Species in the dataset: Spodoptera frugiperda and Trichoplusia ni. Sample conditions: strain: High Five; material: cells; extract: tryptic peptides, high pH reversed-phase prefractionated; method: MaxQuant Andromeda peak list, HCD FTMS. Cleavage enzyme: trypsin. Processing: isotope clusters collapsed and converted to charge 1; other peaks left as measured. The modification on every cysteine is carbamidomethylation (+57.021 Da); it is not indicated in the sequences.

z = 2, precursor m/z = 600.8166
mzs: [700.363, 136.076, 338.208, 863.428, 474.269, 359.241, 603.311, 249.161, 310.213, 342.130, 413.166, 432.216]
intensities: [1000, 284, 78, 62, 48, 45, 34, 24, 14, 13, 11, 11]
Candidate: (-17.03)-QILYPEDAIR, 0.99
Precursor mass error: +0.0 ppm | Intensity explained: 99% | Bond coverage: 5 of 9 | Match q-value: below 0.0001 | Precursor neutral mass: 1199.619 Da | Residues the ladder does not order: Q1-L3, A8-R10
What each peak is: y6 = 700.363; imm(Y) = 136.076; b3 = 338.208; y7 = 863.428; y4 = 474.269; y3 = 359.241; y5 = 603.311; a3 = 310.213; int(PED) = 342.130; int(PEDA) = 413.166; y7(2+) = 432.216